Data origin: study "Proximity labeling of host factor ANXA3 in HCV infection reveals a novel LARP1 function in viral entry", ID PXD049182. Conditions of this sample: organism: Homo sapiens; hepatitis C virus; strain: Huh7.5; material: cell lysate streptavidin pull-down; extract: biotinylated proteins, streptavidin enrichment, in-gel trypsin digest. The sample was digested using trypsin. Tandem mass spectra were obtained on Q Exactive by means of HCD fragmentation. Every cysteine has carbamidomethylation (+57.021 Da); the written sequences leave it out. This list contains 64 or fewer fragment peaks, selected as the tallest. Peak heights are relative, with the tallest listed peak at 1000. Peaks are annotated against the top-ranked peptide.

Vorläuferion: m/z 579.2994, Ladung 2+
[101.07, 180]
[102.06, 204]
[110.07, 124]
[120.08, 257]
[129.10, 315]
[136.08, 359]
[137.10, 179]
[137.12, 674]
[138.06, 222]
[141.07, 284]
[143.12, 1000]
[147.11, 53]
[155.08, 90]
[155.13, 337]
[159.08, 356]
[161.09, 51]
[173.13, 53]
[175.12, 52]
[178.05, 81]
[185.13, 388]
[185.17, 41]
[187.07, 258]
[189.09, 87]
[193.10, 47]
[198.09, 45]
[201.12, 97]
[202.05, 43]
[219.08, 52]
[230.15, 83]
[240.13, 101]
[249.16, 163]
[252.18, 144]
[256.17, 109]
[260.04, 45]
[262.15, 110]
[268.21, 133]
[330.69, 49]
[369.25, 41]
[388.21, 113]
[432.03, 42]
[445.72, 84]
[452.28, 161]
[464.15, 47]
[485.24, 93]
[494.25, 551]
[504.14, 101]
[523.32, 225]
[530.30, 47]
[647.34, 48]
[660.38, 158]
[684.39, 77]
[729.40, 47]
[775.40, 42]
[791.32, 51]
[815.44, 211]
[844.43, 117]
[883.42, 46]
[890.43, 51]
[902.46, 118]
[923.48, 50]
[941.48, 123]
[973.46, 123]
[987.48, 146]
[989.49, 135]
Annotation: 185.13 = y_1 +R[Label:13C(6)15N(4)]; 452.28 = y_4 +GPI; 523.32 = y_5 +A; 660.38 = y_6 +H; 330.69 = y_6^2+; 775.40 = y_7 +D; 388.21 = y_7^2+; 890.43 = y_8 +D; 445.72 = y_8^2+; 987.48 = y_9 +P; 494.25 = y_9^2+; 973.46 = b_10; 485.24 = y_9-H2O^2+; 143.12 = a_2; 110.07 = immonium H
Top candidate: GLPDDHAGPIR[Label:13C(6)15N(4)]
Estimated confidence: 0.90
Other contenders: none in contention
Molecular formula: C43[13C]6H78N12[15N]4O16 | Precursor error: -1.9 ppm | Share of listed intensity explained: 33% | Cleavages seen: 7 of 10 | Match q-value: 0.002 | Residues the ladder does not order: G1-L2, G8-I10